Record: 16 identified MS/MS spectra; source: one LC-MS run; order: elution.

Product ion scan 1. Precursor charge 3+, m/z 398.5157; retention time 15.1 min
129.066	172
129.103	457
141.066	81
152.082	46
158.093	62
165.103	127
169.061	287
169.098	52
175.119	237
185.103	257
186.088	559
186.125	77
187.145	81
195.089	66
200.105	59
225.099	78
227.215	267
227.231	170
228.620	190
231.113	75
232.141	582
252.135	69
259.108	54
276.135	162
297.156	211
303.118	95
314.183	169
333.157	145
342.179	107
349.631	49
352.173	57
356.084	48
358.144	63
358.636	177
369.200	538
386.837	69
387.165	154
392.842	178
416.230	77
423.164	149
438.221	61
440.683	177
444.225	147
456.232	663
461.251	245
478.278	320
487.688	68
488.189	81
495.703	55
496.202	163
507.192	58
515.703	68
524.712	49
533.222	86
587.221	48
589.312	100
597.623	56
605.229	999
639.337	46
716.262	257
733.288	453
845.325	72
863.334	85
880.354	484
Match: KGQFQC[+45.9877]SHGR
Est. probability: 0.90
Peak labels:
- y5, 605.229
- y4, 456.232
- y2, 232.141
- internal-GQ, 186.088
- y3, 369.200
- y7, 880.354
- y6, 733.288
- y6-NH3, 716.262
- y3(2+), 185.103
- b4, 461.251
- y1, 175.119
- b3-NH3, 297.156
- y4(2+), 228.620
- parent-NH3(3+), 392.842
- y7(2+), 440.683
- y6-NH3(2+), 358.636
- b3, 314.183
- y8-NH3(2+), 496.202
- internal-QF, 276.135
- b4-NH3, 444.225
- internal-GQF, 333.157
- b5, 589.312
- y5(2+), 303.118
- y9(2+), 533.222
- y7-NH3, 863.334
- internal-SH, 225.099
- b2, 186.125
- internal-HG, 195.089
- y6-H2O(2+), 358.144
- y1-NH3, 158.093
- y4-H2O, 438.221
- y3-NH3, 352.173
- y8-H2O(2+), 495.703
- b2-NH3, 169.098
- y9-NH3(2+), 524.712
- y5-H2O, 587.221

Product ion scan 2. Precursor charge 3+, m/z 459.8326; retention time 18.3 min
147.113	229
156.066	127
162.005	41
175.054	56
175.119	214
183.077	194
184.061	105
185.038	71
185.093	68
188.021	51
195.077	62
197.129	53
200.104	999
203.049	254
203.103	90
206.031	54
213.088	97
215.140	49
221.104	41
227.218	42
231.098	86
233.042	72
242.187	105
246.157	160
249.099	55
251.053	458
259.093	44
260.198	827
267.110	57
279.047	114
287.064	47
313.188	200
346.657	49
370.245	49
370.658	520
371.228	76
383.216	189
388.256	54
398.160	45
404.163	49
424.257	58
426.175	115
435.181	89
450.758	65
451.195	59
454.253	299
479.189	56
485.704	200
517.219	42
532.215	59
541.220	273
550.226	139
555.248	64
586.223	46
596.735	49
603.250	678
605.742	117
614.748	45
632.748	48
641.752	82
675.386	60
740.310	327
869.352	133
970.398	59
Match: C[+45.9877]EETEHC[+45.9877]AHAR
Est. probability: 0.90
Peak labels:
- y5, 603.250
- y6(2+), 370.658
- a2, 251.053
- y6, 740.310
- y4, 454.253
- y9-H2O(2+), 541.220
- y1, 175.119
- y8(2+), 485.704
- y3, 383.216
- y2, 246.157
- y9(2+), 550.226
- y7, 869.352
- y10-H2O(2+), 605.742
- y7-H2O(2+), 426.175
- b2, 279.047
- internal-ET-H2O, 213.088
- internal-ET-CO, 203.103
- y7(2+), 435.181
- internal-ET, 231.098
- y8, 970.398
- internal-EH, 267.110
- internal-EH-H2O, 249.099
- internal-HC[+45.9877], 287.064
- y5-NH3, 586.223
- y10(2+), 614.748
- internal-EE, 259.093

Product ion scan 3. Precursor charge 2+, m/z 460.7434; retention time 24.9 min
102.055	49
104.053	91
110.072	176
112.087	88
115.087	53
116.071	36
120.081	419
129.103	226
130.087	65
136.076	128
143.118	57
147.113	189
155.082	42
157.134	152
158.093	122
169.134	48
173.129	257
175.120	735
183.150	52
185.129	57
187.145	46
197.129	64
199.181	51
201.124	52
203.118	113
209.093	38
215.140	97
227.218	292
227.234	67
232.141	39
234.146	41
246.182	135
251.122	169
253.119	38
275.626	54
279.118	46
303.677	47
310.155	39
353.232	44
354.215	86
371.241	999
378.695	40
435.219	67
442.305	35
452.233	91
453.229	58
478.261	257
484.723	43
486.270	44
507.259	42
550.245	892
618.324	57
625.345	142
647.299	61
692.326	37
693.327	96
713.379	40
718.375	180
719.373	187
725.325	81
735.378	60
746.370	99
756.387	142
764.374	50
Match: FMRDPVR
Est. probability: 0.98
Modifications: none
Peak labels:
- y3, 371.241
- b4, 550.245
- y1, 175.120
- imm F, 120.081
- a6, 718.375
- a2, 251.122
- y5-NH3, 625.345
- y6-NH3, 756.387
- y1-NH3, 158.093
- b6, 746.370
- parent-NH3(2+), 452.233
- imm M, 104.053
- imm R-NH3, 112.087
- y3-NH3, 354.215
- b3, 435.219
- internal-PV, 197.129
- b5, 647.299
- b4(2+), 275.626
- internal-PV-CO, 169.134
- b2, 279.118
- y4, 486.270
- y3-H2O, 353.232
- y6-NH3(2+), 378.695

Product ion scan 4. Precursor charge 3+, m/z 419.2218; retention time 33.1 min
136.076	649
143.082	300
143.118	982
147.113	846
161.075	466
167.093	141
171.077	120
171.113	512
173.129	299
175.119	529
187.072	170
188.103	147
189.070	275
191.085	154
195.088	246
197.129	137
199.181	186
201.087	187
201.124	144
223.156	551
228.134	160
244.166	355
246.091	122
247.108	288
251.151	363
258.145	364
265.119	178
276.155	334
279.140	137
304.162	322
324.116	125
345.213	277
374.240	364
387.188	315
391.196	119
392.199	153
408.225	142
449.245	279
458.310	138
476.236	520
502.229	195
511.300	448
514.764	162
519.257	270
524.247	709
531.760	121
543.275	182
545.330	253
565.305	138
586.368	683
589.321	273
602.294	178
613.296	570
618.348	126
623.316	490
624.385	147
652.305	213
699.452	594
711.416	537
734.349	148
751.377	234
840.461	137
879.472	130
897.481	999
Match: VAGMGESLHGAVK
Est. probability: 0.99
Modifications: none
Peak labels:
- y9, 897.481
- a2, 143.118
- y1, 147.113
- y7, 711.416
- b2, 171.113
- y5, 511.300
- y4, 374.240
- internal-GESL, 387.188
- y9(2+), 449.245
- y11(2+), 543.275
- y10(2+), 514.764
- b3, 228.134
- y6, 624.385
- y8, 840.461
- y9-H2O, 879.472
- internal-GMG, 246.091

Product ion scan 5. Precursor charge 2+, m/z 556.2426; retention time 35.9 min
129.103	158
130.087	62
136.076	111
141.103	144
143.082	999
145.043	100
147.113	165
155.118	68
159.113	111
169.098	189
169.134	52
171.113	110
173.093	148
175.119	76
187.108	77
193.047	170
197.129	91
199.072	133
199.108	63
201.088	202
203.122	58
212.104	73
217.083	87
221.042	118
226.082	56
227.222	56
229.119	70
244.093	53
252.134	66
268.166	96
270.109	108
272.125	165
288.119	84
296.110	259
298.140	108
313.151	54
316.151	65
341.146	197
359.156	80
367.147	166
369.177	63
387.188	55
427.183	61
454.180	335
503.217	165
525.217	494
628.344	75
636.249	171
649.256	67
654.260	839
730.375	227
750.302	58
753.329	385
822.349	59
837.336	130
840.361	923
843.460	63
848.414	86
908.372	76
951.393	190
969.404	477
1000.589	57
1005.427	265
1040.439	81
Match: AAESVEASAC[+45.9877]K
Est. probability: 0.90
Peak labels:
- b2, 143.082
- y8, 840.361
- y6, 654.260
- y5, 525.217
- y9, 969.404
- y7, 753.329
- y4, 454.180
- y2, 296.110
- internal-AE, 201.088
- b4-H2O, 341.146
- y9-H2O, 951.393
- internal-SV-H2O, 169.098
- y6-H2O, 636.249
- internal-AC[+45.9877]-CO, 193.047
- y3, 367.147
- y1, 147.113
- b3, 272.125
- y1-H2O, 129.103
- internal-AE-CO, 173.093
- internal-ES-H2O, 199.072
- internal-AC[+45.9877], 221.042
- internal-SV-CO, 159.113
- internal-AES-H2O, 270.109
- internal-ESV-H2O, 298.140
- internal-ES, 217.083
- internal-AES, 288.119
- y10, 1040.439
- b4, 359.156
- internal-SV, 187.108
- internal-VE, 229.119
- internal-ESV, 316.151
- y1-NH3, 130.087
- y8-H2O, 822.349
- internal-AESV, 387.188

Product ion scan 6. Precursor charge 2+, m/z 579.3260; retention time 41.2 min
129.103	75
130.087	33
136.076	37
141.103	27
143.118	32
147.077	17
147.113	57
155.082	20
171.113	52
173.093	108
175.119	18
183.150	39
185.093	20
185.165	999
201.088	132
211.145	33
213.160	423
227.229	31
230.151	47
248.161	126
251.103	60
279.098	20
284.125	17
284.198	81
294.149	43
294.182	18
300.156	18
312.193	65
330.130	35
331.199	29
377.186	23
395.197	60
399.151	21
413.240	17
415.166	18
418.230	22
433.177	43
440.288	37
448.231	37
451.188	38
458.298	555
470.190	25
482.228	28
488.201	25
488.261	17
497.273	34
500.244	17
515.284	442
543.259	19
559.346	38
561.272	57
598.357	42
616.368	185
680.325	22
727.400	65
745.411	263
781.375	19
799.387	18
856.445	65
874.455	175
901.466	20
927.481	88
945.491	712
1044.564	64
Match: LVAEEGTPLTK
Est. probability: 0.99
Modifications: none
Peak labels:
- a2, 185.165
- y9, 945.491
- y4, 458.298
- b2, 213.160
- y7, 745.411
- y6, 616.368
- y8, 874.455
- internal-AE, 201.088
- y2, 248.161
- internal-AE-CO, 173.093
- y9-H2O, 927.481
- b3, 284.198
- y1-H2O, 129.103
- y7-H2O, 727.400
- y8-H2O, 856.445
- internal-TPL, 312.193
- y10, 1044.564
- y1, 147.113
- internal-VA, 171.113
- y2-H2O, 230.151
- y6-H2O, 598.357
- internal-PL-CO, 183.150
- y5, 559.346
- y4-H2O, 440.288
- internal-AEE, 330.130
- internal-PL, 211.145
- y1-NH3, 130.087
- internal-VA-CO, 143.118
- internal-VAE, 300.156
- internal-TPL-H2O, 294.182
- b4, 413.240

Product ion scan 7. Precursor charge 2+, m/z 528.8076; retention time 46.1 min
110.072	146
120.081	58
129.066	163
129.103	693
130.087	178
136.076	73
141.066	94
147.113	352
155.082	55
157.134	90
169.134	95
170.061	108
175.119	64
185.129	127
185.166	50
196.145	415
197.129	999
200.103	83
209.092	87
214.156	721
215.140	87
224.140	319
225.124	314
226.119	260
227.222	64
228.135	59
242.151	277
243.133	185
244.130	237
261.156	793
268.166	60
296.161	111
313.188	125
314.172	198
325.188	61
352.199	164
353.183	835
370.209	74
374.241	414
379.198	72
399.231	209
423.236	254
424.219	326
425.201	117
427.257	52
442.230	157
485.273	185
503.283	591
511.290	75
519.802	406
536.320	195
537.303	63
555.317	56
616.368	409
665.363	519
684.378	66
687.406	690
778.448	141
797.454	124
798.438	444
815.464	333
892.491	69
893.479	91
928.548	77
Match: QLQAIEINK
Est. probability: 0.99
Modifications: none
Peak labels:
- b3-NH3, 353.183
- y2, 261.156
- a2, 214.156
- y1-H2O, 129.103
- y6, 687.406
- y4, 503.283
- b6-H2O, 665.363
- y7-NH3, 798.438
- y3, 374.241
- y5, 616.368
- parent-H2O(2+), 519.802
- y1, 147.113
- y7, 815.464
- b4-NH3, 424.219
- b2-H2O, 224.140
- b2-NH3, 225.124
- b2, 242.151
- b4-H2O, 423.236
- y2-NH3, 244.130
- y7-H2O(2+), 399.231
- internal-AIE, 314.172
- b5-H2O, 536.320
- internal-IE, 243.133
- y4-H2O, 485.273
- y1-NH3, 130.087
- b3-H2O, 352.199
- internal-QAIE, 442.230
- b7-H2O, 778.448
- internal-AI, 185.129
- internal-LQA, 313.188
- y7-H2O, 797.454
- internal-AIE-H2O, 296.161
- b8-NH3, 893.479
- internal-AI-CO, 157.134
- internal-IE-CO, 215.140
- internal-QA, 200.103
- y8, 928.548
- b3, 370.209
- b8-H2O, 892.491
- b5-NH3, 537.303
- internal-IN, 228.135
- internal-AIEI, 427.257

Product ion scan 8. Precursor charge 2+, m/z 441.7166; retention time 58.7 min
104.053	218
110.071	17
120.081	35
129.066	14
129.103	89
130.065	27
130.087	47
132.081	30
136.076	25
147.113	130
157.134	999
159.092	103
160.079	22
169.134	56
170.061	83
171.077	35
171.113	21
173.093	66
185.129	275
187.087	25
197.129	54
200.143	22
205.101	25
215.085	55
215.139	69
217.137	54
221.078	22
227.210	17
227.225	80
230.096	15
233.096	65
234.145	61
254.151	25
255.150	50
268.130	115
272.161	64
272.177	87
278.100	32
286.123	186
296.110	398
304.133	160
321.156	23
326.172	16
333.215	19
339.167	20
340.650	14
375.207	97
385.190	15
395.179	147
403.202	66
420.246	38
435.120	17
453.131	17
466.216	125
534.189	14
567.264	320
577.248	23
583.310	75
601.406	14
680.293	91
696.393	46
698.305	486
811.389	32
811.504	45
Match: ALMTAVC[+45.9877]K
Est. probability: 0.90
Peak labels:
- a2, 157.134
- y6, 698.305
- y2, 296.110
- y5, 567.264
- b2, 185.129
- imm M, 104.053
- internal-MTA-H2O, 286.123
- internal-MTA, 304.133
- y3, 395.179
- y1, 147.113
- y4, 466.216
- y6-H2O, 680.293
- y1-H2O, 129.103
- internal-TA, 173.093
- internal-MTAV, 403.202
- internal-MT, 233.096
- internal-TAV, 272.161
- internal-MT-H2O, 215.085
- y1-NH3, 130.087
- y2-H2O, 278.100
- y7, 811.389
- internal-TAV-H2O, 254.151
- internal-MT-CO, 205.101
- internal-AV, 171.113
- y6-H2O(2+), 340.650

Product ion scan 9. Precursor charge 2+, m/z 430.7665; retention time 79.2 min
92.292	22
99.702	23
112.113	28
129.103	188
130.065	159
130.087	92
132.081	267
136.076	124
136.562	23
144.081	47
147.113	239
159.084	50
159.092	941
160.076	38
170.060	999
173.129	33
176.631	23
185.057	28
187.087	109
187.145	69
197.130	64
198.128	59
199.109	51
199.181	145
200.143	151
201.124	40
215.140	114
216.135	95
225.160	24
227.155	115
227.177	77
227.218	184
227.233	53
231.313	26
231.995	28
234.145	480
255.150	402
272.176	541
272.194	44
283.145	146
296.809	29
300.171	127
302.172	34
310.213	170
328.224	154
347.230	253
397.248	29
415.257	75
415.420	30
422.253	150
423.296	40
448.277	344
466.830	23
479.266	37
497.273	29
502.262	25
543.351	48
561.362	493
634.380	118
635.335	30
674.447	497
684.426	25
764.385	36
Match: WLITLSK
Est. probability: 0.99
Modifications: none
Peak labels:
- imm W, 159.092
- a2, 272.176
- y6, 674.447
- y5, 561.362
- y2, 234.145
- y4, 448.277
- y3, 347.230
- y1, 147.113
- y1-H2O, 129.103
- internal-LIT-H2O, 310.213
- internal-LIT, 328.224
- parent-NH3(2+), 422.253
- internal-LI-CO, 199.181
- b2, 300.171
- internal-IT, 215.140
- y2-H2O, 216.135
- y1-NH3, 130.087
- internal-LI, 227.177
- internal-ITLS, 415.257
- internal-IT-CO, 187.145
- internal-IT-H2O, 197.130
- y5-H2O, 543.351
- internal-LS, 201.124
- internal-TLS, 302.172
- internal-LS-CO, 173.129

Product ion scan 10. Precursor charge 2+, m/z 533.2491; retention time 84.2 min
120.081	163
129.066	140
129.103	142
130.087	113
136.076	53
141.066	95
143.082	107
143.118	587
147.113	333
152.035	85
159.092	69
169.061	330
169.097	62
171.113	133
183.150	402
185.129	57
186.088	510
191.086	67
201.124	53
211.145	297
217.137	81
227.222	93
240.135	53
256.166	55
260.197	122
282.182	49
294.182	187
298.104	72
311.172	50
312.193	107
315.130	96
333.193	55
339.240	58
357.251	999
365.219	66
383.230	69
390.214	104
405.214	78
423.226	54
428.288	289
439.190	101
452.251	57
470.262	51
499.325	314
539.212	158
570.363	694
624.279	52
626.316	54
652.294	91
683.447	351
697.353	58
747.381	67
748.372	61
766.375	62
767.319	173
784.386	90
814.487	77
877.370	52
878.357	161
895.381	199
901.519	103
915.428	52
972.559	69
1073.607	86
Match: AVQDLC[+45.9877]GWK
Est. probability: 0.90
Peak labels:
- a2, 143.118
- y1, 147.113
- y7, 895.381
- y6, 767.319
- y7-NH3, 878.357
- y4, 539.212
- y1-H2O, 129.103
- b2, 171.113
- y1-NH3, 130.087
- y3, 390.214
- y7-H2O(2+), 439.190
- y5, 652.294
- imm W, 159.092
- y2, 333.193
- y7-H2O, 877.370
Apparently also in the isolation window: GQEPLTASMLAAAPLK (3+, m/z 533.29): b2 186.088, y2 260.197, b3 315.130, y3 357.251, y4 428.288, y5 499.325, y6 570.363, b6 626.316, y7 683.447, b7 697.353, b8 784.386, y8 814.487, y9 901.519, b9 915.428, y10 972.559, y11 1073.607

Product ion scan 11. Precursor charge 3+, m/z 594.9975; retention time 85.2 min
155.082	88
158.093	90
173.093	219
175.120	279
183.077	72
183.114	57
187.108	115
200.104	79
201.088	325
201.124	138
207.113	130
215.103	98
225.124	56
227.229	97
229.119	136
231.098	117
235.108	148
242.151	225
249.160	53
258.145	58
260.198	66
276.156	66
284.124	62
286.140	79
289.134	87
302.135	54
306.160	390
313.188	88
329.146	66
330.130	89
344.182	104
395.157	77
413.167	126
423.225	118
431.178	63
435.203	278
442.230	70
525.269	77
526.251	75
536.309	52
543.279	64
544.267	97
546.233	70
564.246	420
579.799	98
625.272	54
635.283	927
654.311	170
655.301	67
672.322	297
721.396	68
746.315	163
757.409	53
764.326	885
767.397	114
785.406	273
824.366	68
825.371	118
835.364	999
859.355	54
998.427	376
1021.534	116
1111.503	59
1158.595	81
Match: IDIGLLHGNSQVIFEK
Est. probability: 0.90
Modifications: none
Peak labels:
- a2, 201.124
- b2, 229.119
- y3, 423.225
- y9, 1021.534
- y10(2+), 579.799
- y10, 1158.595
- y13(2+), 721.396
- y2, 276.156
- y2-H2O, 258.145
- y4, 536.309

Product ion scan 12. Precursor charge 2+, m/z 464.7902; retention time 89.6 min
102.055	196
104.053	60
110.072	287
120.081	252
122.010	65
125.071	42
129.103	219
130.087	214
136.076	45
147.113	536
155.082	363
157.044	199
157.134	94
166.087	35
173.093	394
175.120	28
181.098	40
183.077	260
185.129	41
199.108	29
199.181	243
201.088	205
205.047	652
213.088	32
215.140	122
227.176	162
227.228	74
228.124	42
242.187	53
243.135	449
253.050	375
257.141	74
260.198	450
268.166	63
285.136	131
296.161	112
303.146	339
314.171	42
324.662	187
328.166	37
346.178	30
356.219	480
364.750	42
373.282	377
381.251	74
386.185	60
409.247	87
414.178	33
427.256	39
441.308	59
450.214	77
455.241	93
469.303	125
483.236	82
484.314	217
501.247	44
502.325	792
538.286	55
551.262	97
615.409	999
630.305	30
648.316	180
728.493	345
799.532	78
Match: EALLELLK
Est. probability: 0.99
Modifications: none
Peak labels:
- y5, 615.409
- y4, 502.325
- y1, 147.113
- internal-LLE, 356.219
- y2, 260.198
- internal-LE, 243.135
- a2, 173.093
- y3, 373.282
- y6, 728.493
- b2-H2O, 183.077
- internal-LL-CO, 199.181
- y1-H2O, 129.103
- y4-H2O, 484.314
- y1-NH3, 130.087
- b2, 201.088
- a1, 102.055
- internal-LL, 227.176
- internal-LLEL, 469.303
- internal-LE-CO, 215.140
- b3-H2O, 296.161
- internal-AL-CO, 157.134
- b4-H2O, 409.247
- y7, 799.532
- b5-H2O, 538.286
- y2-H2O, 242.187
- b3, 314.171
- y6(2+), 364.750
- internal-AL, 185.129
- b4, 427.256

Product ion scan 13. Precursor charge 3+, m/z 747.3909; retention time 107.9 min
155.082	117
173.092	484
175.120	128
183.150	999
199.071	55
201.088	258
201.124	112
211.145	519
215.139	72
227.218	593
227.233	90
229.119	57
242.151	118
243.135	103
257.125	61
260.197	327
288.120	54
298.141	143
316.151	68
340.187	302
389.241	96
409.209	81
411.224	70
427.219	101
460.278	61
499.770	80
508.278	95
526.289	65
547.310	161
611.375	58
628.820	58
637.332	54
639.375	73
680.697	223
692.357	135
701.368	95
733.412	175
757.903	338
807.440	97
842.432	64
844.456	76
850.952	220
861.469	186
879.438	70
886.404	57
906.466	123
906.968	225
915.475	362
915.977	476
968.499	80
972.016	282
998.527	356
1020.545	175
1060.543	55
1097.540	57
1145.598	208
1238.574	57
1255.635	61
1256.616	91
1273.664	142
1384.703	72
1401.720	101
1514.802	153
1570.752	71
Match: AEPLESVLQQFHQSVSAELK
Est. probability: 0.99
Modifications: none
Peak labels:
- internal-PL-CO, 183.150
- internal-PL, 211.145
- a2, 173.092
- y16(2+)+i, 915.977
- y16(2+), 915.475
- y9, 998.527
- y13(2+), 757.903
- y2, 260.197
- internal-EPL, 340.187
- y17(2+), 972.016
- b2, 201.088
- y16-NH3(2+), 906.968
- y18(3+), 680.697
- y15(2+), 850.952
- y10, 1145.598
- y8, 861.469
- y18(2+), 1020.545
- y7, 733.412
- y5, 547.310
- y13, 1514.802
- b3, 298.141
- y11, 1273.664
- y12-H2O(2+), 692.357
- y16-H2O(2+), 906.466
- internal-LQ, 242.151
- internal-LE, 243.135
- internal-PLES, 427.219
- y12, 1401.720
- y14(2+), 807.440
- y3, 389.241
- y12(2+), 701.368
- y9(2+), 499.770
- internal-PLESVL, 639.375
- y12-NH3, 1384.703
- internal-LE-CO, 215.139
- b4, 411.224
- internal-ESV, 316.151
- internal-PLESV, 526.289
- y15-NH3(2+), 842.432
- internal-QQ, 257.125
- y11-H2O, 1255.635
- y4, 460.278
- y11-NH3(2+), 628.820
- y11(2+), 637.332
- internal-SAE, 288.120

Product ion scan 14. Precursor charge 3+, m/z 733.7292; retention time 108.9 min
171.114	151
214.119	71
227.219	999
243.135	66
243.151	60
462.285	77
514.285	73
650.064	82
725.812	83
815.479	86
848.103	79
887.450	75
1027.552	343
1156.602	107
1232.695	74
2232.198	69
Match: VAAALVEEFLEPDKNDLLGR
Est. probability: 0.90
Modifications: none
Peak labels:
- y9, 1027.552
- b2, 171.114
- y10, 1156.602
- y7, 815.479
- y15(2+), 887.450
- y9(2+), 514.285
- internal-AAA, 214.119

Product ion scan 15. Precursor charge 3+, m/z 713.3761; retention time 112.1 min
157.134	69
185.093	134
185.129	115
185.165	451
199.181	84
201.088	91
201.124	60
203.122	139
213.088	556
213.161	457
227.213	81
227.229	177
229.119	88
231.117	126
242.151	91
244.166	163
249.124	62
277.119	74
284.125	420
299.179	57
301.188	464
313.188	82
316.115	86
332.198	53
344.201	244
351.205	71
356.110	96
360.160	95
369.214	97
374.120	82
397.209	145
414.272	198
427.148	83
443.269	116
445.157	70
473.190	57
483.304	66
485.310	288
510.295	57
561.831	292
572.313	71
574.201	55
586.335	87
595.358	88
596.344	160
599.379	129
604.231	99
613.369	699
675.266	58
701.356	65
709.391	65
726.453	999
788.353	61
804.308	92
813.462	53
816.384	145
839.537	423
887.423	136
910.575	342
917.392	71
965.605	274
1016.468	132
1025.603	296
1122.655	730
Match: LVMVEEDAEPDALIQALGPK
Est. probability: 0.99
Modifications: none
Peak labels:
- y7, 726.453
- y11, 1122.655
- y6, 613.369
- internal-PD, 213.088
- y3, 301.188
- b2, 213.161
- a2, 185.165
- y8, 839.537
- internal-PDA, 284.125
- y9, 910.575
- y10, 1025.603
- y11(2+), 561.831
- y5, 485.310
- b3, 344.201
- y4, 414.272
- y2, 244.166
- y6-NH3, 596.344
- internal-PDAL, 397.209
- b7, 816.384
- internal-VM-CO, 203.122
- b8, 887.423
- internal-PD-CO, 185.093
- b9, 1016.468
- internal-VM, 231.117
- b4, 443.269
- internal-AL, 185.129
- internal-EED-H2O, 356.110
- internal-MVE, 360.160
- internal-IQ, 242.151
- internal-AE, 201.088
- internal-VE, 229.119
- internal-EDA, 316.115
- internal-IQA, 313.188
- internal-EED, 374.120
- b5, 572.313
- internal-EEDA, 445.157
- internal-AL-CO, 157.134
- b6, 701.356
- internal-VE-CO, 201.124
- internal-PDALI, 510.295
- internal-VEED, 473.190

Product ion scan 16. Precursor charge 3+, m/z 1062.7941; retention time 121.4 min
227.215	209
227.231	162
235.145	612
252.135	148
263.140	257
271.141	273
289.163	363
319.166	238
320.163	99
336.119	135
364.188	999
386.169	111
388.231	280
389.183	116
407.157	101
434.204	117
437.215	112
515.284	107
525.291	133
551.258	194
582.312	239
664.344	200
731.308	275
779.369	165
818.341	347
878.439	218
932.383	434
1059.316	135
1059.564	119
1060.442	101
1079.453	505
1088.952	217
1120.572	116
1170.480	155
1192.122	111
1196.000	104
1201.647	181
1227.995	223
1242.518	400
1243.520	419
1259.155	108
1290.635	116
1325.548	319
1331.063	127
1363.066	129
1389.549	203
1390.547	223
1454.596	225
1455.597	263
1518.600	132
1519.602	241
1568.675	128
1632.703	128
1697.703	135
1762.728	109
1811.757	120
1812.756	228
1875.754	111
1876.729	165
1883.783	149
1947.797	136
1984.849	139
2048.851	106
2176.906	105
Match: SIYVGNVDYGATADELEM[+15.9949]YFNSC[+45.9877]GHVNR
Est. probability: 0.90
Peak labels:
- b3, 364.188
- y9, 1079.453
- y8, 932.383
- y10+i, 1243.520
- y10, 1242.518
- y2, 289.163
- y7, 818.341
- y23-NH3(2+), 1325.548
- y3, 388.231
- y6, 731.308
- internal-VGN, 271.141
- y12-CH4SO+i, 1455.597
- y12+i, 1519.602
- y5, 582.312
- y15-CH4SO+i, 1812.756
- y12-CH4SO, 1454.596
- y11+i, 1390.547
- y11, 1389.549
- internal-DYG, 336.119
- y4, 525.291
- y12, 1518.600
- y15-CH4SO, 1811.757
- internal-YVGN, 434.204
- internal-GNVD, 386.169
- y15, 1875.754
- internal-DYGA, 407.157
- internal-YVG, 320.163

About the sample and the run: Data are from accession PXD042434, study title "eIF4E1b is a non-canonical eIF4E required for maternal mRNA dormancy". The sample was sourced from Danio rerio. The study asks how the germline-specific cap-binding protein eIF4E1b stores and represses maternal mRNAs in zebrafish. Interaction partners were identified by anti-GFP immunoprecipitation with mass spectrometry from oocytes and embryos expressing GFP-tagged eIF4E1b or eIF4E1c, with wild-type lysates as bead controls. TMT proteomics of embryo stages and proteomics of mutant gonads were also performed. Anti-GFP agarose immunoprecipitation from oocyte or embryo lysates, on-bead tryptic digestion; nanoLC (PepMap C18, 120 min gradient) on Orbitrap Exploris 480 or Orbitrap Eclipse with FAIMS, data-dependent acquisition. The enzyme used for digestion was trypsin. The data were collected using HCD fragmentation.